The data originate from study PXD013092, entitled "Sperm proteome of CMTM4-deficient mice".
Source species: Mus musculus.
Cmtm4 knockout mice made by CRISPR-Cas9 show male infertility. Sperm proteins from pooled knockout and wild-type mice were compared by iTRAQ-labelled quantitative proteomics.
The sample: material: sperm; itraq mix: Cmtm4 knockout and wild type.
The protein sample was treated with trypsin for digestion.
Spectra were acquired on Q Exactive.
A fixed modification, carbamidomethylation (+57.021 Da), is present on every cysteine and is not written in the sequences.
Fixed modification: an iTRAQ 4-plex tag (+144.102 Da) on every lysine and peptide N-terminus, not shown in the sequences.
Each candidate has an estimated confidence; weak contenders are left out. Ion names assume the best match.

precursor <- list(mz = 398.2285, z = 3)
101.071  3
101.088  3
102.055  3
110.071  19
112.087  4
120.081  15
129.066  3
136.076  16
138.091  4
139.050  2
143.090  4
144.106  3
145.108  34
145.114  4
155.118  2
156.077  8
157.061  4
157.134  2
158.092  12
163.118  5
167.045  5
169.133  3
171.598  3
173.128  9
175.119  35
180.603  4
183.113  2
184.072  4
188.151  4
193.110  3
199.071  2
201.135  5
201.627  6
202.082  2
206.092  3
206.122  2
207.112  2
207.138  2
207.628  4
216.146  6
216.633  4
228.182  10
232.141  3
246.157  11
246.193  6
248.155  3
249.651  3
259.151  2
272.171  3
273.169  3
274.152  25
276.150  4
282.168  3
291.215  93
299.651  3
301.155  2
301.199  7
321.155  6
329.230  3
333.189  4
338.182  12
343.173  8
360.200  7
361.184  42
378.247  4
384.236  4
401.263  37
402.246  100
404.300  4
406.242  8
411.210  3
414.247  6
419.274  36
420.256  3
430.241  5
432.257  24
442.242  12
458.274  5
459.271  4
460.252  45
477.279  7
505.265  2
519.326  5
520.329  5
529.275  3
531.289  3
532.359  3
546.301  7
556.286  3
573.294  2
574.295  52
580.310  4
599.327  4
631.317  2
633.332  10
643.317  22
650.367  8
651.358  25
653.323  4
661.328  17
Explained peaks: y2-17 402.246 | y1 291.215 | b4 574.295 | b3 460.252 | b2 361.184 | y2-18 401.263 | y2 419.274 | whole tag 145.108 | b1 274.152 | a3 432.257 | b5-18 643.317 | b5 661.328 | b3-18 442.242 | a1 246.157 | a5 633.332 | b2-18 343.173 | a4 546.301 | y2-17^2 201.627 | int(NS-18) 184.072 | a2 333.189 | b4-18 556.286 | y3 532.359 | imm(Q) 101.071 | imm(E) 102.055 | int(NS) 202.082
Candidates: {"ESVNSIQK": "very strong, 99%"}
Modified residues: only the fixed ones | Formula: C45[13C]6H89N13[15N]2O17 | Error: -5.5 ppm | Intensity explained: 60% | Cleavages seen: 7 of 7 | Source protein: Carnitine O-acetyltransferase (Crat, P47934) | Position in protein: 274-281 | Protein's organism: Mus musculus | Neutral mass: 1191.664 Da | Residues the ladder does not order: none